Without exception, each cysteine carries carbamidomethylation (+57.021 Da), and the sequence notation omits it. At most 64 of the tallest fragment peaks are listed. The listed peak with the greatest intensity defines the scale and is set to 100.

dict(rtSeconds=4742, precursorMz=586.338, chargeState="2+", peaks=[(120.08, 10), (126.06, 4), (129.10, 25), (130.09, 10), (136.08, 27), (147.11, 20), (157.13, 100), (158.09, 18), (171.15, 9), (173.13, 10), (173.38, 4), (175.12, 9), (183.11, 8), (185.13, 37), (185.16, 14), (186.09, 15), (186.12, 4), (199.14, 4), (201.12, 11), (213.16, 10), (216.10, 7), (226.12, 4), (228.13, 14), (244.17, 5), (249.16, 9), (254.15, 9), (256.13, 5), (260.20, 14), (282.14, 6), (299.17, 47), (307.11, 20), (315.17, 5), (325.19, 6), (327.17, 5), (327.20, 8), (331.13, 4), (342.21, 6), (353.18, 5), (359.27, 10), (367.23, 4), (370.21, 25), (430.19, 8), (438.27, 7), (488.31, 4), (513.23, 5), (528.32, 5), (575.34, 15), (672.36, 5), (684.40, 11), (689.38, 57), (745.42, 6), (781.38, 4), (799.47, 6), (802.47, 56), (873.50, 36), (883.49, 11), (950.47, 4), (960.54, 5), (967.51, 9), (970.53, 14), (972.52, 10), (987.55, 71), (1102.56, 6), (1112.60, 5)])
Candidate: ALNALNSEVLK
Estimated confidence: 99%
Chemical formula: C51H90N14O17
Theoretical neutral mass: 1170.6608 Da
Intensity explained: 70%
Bond coverage: 9 of 10
Measured neutral mass: 1170.661 Da
Fragment annotation:
  129.10 y1-18
  130.09 y1-17
  147.11 y1
  157.13 a2
  158.09 internal NA-28
  185.13 b2
  185.16 internal VL-28
  186.09 internal NA
  213.16 internal VL
  228.13 internal LN
  260.20 y2
  282.14 b3-17
  299.17 b3
  315.17 internal LNS
  331.13 internal NSE
  342.21 a4
  353.18 b4-17
  359.27 y3
  370.21 b4
  430.19 internal NSEV
  488.31 y4
  575.34 y5
  672.36 y6-17
  689.38 y6
  802.47 y7
  873.50 y8
  970.53 y9-17
  987.55 y9

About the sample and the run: Sample details: organism: human gut microbiota; material: fecal microbes (stool). Proteins were digested with trypsin. Recorded with HCD fragmentation (instrument: Orbitrap Fusion).